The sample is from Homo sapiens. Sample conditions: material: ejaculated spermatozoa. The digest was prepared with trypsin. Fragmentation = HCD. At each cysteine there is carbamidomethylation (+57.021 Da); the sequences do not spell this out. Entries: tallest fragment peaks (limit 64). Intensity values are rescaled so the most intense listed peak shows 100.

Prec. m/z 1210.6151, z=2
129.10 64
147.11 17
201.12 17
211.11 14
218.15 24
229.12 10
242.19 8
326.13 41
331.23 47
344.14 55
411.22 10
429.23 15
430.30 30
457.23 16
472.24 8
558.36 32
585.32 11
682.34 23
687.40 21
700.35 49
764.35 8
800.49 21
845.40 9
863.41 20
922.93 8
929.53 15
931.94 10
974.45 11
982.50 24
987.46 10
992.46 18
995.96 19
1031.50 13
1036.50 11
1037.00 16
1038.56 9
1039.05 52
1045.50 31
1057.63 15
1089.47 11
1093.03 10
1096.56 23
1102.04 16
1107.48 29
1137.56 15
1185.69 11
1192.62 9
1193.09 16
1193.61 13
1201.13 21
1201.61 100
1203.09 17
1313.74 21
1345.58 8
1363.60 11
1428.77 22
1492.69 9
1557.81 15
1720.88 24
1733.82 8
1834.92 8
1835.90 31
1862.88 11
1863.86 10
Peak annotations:
  147.11 y1 +K
  218.15 y2 +A
  331.23 y3 +I
  430.30 y4 +V
  558.36 y5 +Q
  687.40 y6 +E
  800.49 y7 +L
  929.53 y8 +Q[+0.9840]
  1057.63 y9 +K
  1185.69 y10 +Q
  1313.74 y11 +Q
  1428.77 y12 +D
  1557.81 y13 +E
  1720.88 y14 +Y
  1835.90 y15 +D
  982.50 y16²⁺ +K
  1039.05 y17²⁺ +L
  1096.56 y18²⁺ +D
  229.12 b2 +EV
  344.14 b3 +D
  457.23 b4 +L
  585.32 b5 +K
  700.35 b6 +D
  863.41 b7 +Y
  992.46 b8 +E
  1107.48 b9 +D
  1363.60 b11 +QQ
  1733.82 b14 +KQ[+0.9840]L
  1862.88 b15 +E
  931.94 b15²⁺
  995.96 b16²⁺ +Q
  1045.50 b17²⁺ +V
  1102.04 b18²⁺ +I
  1137.56 b19²⁺ +A
  129.10 y1-H2O
  211.11 b2-H2O
  326.13 b3-H2O
  682.34 b6-H2O
  845.40 b7-H2O
  974.45 b8-H2O
  1089.47 b9-H2O
  1345.58 b11-H2O
  922.93 b15-H2O²⁺
  987.46 b16-NH3²⁺
  1036.50 b17-H2O²⁺
  1037.00 b17-NH3²⁺
  1093.03 b18-H2O²⁺
  201.12 a2
  429.23 a4
  1201.61 prec-H2O²⁺
  242.19 internal-LK
Hits:
  EVDLKDYEDQQKQ[+0.9840]LEQVIAK, 0.99
Modified residues: deamidation on Q13; Chemical formula: C105H170N26O39; Precursor error: +1.6 ppm; Protein: Fibrinogen alpha chain (FGA, P02671); Location: 191-210; Taxon: Homo sapiens; Measured neutral mass: 2419.216 Da